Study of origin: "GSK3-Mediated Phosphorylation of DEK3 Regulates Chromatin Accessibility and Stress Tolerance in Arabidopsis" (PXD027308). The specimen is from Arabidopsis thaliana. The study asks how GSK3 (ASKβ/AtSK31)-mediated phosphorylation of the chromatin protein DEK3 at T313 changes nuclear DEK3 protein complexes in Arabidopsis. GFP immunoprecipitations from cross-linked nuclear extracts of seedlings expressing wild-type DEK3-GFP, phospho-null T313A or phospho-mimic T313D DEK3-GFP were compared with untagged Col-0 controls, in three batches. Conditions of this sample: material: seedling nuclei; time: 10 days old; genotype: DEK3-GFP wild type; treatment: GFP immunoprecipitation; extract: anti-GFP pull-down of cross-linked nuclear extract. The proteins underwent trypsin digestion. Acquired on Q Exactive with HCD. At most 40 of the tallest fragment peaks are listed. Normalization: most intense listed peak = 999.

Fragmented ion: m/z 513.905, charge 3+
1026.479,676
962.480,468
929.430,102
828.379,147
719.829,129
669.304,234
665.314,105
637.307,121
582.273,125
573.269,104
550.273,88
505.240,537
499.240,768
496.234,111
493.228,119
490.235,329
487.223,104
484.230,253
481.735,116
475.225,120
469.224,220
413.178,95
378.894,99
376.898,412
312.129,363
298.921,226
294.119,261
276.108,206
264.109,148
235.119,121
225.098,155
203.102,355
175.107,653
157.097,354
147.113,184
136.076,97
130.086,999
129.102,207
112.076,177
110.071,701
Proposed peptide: TTSSHPTYEEM[Oxidation]IK
Match confidence: 99%
Bonds covered: 8 of 12; Neutral mass: 1538.693 Da; Stretches of unproven order: E9-I12
Assignments: 110.071 (imm. H); 129.102 (y1-18); 130.086 (y1-17); 136.076 (imm. Y); 147.113 (y1); 175.107 (a2); 203.102 (b2); 225.098 (SH internal); 235.119 (HP internal); 294.119 (SSH-18 internal); 312.129 (SSH internal); 413.178 (TSSH internal); 550.273 (y9-64^2); 573.269 (y9-18^2); 582.273 (y9^2); 637.307 (y11-64^2); 665.314 (y5); 669.304 (y11^2); 719.829 (y12^2); 828.379 (y6); 929.430 (y7); 962.480 (y8-64); 1026.479 (y8)